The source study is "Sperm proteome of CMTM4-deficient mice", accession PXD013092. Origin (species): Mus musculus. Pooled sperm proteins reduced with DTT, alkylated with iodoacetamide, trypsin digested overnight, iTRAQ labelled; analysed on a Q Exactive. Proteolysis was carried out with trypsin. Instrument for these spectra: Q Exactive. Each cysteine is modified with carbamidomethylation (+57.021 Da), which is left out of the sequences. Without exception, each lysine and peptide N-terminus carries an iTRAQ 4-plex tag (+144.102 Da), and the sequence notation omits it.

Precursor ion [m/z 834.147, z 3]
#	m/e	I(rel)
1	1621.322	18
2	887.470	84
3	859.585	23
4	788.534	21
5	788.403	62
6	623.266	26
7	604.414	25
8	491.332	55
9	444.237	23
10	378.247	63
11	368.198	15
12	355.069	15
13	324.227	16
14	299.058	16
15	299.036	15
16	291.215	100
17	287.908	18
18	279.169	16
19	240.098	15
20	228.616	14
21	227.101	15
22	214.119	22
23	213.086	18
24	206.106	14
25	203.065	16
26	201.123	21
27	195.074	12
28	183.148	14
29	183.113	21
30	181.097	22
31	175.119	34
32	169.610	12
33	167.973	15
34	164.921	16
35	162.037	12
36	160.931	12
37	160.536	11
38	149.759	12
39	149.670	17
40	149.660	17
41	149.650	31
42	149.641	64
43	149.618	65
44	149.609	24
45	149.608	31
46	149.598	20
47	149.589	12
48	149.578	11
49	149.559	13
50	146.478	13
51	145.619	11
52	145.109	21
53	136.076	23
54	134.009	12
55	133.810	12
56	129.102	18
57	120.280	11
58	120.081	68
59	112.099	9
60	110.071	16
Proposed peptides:
* AASQGTQVPTVTEGVAAALLLSK (confidence 90%)
Modifications: only the fixed ones
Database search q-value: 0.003
Organism: Mus musculus
Residues whose order the peaks leave open: A1-Q7, P9-A17, A18-L19
Annotated peaks: {"145.11": "tag ion", "214.12": "int(AAA)", "291.22": "y1", "378.25": "y2", "491.33": "y3", "604.41": "y4", "788.40": "b7", "788.53": "y6", "887.47": "b8"}